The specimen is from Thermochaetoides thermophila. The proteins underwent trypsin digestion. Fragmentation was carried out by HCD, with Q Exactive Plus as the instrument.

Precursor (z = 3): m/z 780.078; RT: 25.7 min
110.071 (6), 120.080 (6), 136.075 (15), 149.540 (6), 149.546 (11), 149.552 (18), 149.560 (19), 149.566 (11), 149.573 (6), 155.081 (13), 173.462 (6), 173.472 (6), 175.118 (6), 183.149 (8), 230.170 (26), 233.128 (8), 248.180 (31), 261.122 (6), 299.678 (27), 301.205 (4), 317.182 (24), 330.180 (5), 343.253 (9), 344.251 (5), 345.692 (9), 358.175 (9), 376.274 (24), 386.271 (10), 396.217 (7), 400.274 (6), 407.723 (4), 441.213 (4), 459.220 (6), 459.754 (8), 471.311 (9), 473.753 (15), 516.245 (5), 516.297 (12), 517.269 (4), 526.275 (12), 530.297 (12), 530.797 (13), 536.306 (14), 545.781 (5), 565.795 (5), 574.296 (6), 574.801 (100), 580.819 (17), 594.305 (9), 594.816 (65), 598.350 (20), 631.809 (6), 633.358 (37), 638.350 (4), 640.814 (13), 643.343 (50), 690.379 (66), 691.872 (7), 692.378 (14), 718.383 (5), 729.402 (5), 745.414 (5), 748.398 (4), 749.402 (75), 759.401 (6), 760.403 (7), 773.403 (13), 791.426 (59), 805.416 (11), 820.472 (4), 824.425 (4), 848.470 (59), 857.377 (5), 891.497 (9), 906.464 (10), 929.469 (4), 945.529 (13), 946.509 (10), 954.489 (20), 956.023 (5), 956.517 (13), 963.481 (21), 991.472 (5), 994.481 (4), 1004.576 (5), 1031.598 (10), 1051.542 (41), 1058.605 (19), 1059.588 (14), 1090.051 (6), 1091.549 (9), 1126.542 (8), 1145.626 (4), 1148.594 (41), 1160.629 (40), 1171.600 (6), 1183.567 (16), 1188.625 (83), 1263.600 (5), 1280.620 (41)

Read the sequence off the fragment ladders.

Precursor: m/z 780.078; charge: 3+; neutral mass: 2337.212 Da.

The y-ion series, read from the C-terminus, with a start of 19.018 (water plus a proton):
y1 175.118: +156.100 = R
y? 718.383: +543.265 = a gap (residues unknown)
y? 805.416: +87.033 = S
y? 906.464: +101.048 = T
y? 963.481: +57.017 = G
y? 1126.542: +163.061 = Y
y? 1183.567: +57.025 = G
y? 1280.620: +97.053 = P
Spacing between the final y ion and MH+: 1057.60 = a gap (residues unknown)

b ions read from the N-terminal end; the starting point is a proton (1.007):
b1 301.205: +300.198 = A with the terminal +229.16
b2 400.274: +99.069 = V
b3 471.311: +71.037 = A
b5 749.402: +278.091 = a gap that could be D + Y, or F + M, or M + M(+15.99)
b6 848.470: +99.068 = V
b7 945.529: +97.059 = P
b8 1058.605: +113.076 = L/I

Sequence with mass gaps: [+229.1629]-AVA{278.091}VPLPGYGTS{543.265}R. I and L are not distinguished.

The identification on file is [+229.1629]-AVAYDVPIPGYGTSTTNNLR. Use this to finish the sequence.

The gap of 278.091 is YD, calculated 278.090.
The gap of 543.265 is TTNNL, calculated 543.265.
The whole peptide comes to 2337.217 Da, against 2337.212 measured.

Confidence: very strong, 99%
Interpreted peaks: y1 = 175.118; y6 = 718.383; y7 = 805.416; y8 = 906.464; y9 = 963.481; y10 = 1126.542; y11 = 1183.567; y12 = 1280.620; y12^2+ = 640.814; b1 = 301.205; b2 = 400.274; b3 = 471.311; b5 = 749.402; b6 = 848.470; b7 = 945.529; b8 = 1058.605; y12-NH3 = 1263.600; y12-H2O^2+ = 631.809; a6 = 820.472; immonium Y = 136.075; intact tag = 230.170